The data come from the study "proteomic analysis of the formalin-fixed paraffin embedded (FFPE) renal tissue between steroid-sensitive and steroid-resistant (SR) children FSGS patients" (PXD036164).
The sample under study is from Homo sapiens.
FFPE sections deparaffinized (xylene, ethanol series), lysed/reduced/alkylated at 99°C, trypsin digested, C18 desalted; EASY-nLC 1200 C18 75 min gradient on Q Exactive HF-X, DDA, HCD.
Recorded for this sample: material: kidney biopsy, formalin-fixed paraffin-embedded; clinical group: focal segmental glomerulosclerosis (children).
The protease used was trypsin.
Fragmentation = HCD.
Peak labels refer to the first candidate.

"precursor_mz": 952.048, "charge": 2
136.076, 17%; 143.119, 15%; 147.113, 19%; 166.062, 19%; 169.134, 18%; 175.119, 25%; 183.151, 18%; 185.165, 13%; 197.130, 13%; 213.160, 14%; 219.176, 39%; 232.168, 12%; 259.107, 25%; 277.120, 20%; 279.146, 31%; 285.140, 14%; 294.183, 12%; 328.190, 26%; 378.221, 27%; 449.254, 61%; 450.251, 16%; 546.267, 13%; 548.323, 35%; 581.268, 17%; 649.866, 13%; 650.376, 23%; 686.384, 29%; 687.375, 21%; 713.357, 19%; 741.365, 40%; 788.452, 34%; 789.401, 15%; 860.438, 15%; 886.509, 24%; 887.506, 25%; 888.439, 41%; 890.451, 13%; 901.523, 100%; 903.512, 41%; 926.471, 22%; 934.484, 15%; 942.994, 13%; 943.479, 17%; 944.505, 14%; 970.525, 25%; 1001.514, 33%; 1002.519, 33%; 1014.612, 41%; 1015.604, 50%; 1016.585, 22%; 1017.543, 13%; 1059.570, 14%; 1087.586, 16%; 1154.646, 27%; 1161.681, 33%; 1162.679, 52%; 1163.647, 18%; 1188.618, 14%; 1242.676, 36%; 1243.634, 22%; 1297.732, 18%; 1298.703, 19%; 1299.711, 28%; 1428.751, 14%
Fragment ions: y1 = 147.11, b1 = 166.06, b2 = 279.15, b3 = 378.22, b4 = 449.25, b5 = 548.32, b8 = 887.51, y9 = 1016.59, y11 = 1242.68
Suggested sequence: [Formyl]-HIVAVLPEIDPVLFQGK
Posterior probability: 90%
Formula: C90H143N21O24; Theoretical neutral mass: 1902.0615 Da; Explained intensity: 17%; Bonds covered: 8 of 16; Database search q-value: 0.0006; Source protein: N-acetyl-D-glucosamine kinase (NAGK, Q9UJ70); Residues: 245-261; Protein's organism: Homo sapiens; Neutral mass: 1902.081 Da